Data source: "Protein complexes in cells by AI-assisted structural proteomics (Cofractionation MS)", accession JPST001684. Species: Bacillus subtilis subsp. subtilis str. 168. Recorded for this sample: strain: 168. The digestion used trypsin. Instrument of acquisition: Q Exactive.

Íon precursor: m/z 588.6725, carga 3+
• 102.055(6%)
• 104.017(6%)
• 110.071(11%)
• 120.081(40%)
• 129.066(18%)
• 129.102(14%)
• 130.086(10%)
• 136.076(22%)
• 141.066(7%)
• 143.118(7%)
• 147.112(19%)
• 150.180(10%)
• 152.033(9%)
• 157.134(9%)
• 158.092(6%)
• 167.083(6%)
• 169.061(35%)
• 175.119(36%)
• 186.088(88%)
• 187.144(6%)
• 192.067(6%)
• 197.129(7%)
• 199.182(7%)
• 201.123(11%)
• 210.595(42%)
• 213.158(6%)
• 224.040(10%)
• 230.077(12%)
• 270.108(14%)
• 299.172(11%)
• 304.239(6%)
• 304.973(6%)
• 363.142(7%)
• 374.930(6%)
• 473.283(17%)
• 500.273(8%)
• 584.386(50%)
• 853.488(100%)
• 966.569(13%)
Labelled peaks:
y8: 853.488
b2: 186.088
y5: 584.386
b2-NH3: 169.061
y1: 147.112
internal PGD: 270.108
y1-H2O: 129.102
y9: 966.569
y2-NH3: 201.123
b3: 299.172
y1-NH3: 130.086
a2: 158.092
internal VL: 213.158
Top candidate: GQIADTVLLPGDPLRAK (good, 90%)
Chemical formula: C78H134N22O24
Error: +0.9 ppm
Intensity explained: 54%
Cleavages seen: 6 of 16
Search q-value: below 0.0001
From protein: Purine nucleoside phosphorylase DeoD-type (deoD, O34925)
Species: Bacillus subtilis
Residues whose order the peaks leave open: G1-Q2, A4-L8, P10-D12, P13-A16